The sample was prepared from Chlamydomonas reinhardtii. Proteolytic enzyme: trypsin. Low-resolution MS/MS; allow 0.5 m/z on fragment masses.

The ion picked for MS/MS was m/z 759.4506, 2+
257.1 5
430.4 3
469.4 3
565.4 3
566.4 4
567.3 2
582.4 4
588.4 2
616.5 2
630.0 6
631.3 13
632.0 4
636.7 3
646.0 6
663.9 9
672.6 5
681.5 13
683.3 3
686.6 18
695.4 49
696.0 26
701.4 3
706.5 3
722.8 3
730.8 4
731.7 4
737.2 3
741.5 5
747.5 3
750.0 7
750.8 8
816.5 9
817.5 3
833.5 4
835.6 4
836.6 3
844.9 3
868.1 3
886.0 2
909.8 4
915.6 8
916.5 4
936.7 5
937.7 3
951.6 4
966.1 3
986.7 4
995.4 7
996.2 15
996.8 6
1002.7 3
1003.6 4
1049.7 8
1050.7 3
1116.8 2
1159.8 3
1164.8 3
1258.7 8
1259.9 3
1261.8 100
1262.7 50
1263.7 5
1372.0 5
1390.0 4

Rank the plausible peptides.
KKPDLTELYAVLK (confidence 99%)

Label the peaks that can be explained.
430.4 y4, 706.5 y6, 835.6 y7, 936.7 y8, 1049.7 y9, 1164.8 y10, 1261.8 y11, 631.3 y11^2, 1390.0 y12, 695.4 y12^2, 469.4 b4, 582.4 b5, 1159.8 b10, 1258.7 b11, 565.4 b5-NH3, 686.6 b12^2 or y12-H2O^2, 836.6 y7 iso1, 937.7 y8 iso1, 1050.7 y9 iso1, 1259.9 b11 iso1, 1262.7 y11 iso1

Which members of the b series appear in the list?
b4, b5, b10 and b11.